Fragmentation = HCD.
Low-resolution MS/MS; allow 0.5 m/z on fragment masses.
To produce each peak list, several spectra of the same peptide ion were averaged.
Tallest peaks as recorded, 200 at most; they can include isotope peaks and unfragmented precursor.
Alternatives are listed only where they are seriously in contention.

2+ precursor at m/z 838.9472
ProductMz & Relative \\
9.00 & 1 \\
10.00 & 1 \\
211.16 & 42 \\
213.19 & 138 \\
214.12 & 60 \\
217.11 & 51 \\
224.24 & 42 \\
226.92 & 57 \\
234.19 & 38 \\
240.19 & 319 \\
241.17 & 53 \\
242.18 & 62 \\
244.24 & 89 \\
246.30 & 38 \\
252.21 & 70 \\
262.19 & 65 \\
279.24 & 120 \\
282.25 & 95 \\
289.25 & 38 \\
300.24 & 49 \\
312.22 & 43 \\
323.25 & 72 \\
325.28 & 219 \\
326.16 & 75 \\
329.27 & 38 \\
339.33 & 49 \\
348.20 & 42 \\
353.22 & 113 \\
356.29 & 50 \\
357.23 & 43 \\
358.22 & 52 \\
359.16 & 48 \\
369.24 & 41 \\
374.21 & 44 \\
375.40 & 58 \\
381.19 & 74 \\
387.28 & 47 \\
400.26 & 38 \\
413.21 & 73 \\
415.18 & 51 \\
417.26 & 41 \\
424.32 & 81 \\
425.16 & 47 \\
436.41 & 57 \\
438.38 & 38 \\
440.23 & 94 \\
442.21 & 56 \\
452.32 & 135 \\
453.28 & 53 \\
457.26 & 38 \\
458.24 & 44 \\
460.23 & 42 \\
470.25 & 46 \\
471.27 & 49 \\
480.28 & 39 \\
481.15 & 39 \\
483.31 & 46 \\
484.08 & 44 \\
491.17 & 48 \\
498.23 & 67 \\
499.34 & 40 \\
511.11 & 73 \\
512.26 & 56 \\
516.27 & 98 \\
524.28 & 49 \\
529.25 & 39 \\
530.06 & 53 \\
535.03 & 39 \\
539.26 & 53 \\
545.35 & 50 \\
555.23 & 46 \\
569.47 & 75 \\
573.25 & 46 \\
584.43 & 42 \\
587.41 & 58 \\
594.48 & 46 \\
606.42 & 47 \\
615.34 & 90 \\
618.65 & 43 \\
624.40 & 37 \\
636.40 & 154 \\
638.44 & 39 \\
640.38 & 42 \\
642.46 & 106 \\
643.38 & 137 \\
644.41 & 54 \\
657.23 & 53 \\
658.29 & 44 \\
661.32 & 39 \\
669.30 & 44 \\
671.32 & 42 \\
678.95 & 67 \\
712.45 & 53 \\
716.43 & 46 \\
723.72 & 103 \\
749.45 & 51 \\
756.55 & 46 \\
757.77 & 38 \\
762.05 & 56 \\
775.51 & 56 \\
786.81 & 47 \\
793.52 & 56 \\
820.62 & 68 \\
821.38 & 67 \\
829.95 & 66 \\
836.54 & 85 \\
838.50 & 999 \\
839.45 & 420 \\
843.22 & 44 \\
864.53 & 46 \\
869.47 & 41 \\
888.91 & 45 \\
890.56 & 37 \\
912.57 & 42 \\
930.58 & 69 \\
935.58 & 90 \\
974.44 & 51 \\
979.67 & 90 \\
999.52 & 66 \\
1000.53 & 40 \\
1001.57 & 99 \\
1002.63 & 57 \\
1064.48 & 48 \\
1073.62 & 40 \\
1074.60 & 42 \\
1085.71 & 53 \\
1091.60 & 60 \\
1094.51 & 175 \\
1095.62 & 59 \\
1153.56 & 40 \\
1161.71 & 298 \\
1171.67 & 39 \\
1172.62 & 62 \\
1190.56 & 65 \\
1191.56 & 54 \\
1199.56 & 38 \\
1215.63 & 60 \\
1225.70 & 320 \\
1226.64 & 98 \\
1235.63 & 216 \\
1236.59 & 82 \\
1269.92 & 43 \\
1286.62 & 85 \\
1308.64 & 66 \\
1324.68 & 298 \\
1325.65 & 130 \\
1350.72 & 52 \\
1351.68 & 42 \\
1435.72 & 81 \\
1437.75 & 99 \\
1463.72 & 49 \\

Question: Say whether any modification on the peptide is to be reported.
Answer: Modified: yes (a heavy SILAC label on L13).

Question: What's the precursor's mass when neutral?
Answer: 1675.880 Da, from (m/z − 1.00728) × 2.

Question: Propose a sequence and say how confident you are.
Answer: APAIVMDDADLEL(+6)AVK
Probability: 0.99

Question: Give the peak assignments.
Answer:
b(3)	240.19
y(2)	246.30
y(3)-NH3	300.24
a(4)	325.28
b(4)	353.22
a(5)	424.32
y(4)	436.41
b(5)	452.32
b(5) iso1	453.28
y(7)-H2O	775.51
y(7)	793.52
prec-H2O++	829.95
y(8)	864.53
y(9)	979.67
b(10)	999.52
b(10) iso1	1000.53
y(10)	1094.51
y(10) iso1	1095.62
y(11)	1225.70
y(11) iso1	1226.64
y(12)	1324.68
y(12) iso1	1325.65
y(13)	1437.75

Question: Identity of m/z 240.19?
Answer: The peak at m/z 240.19 belongs to b(3), i.e. the first 3 residues (APA), charge 1+.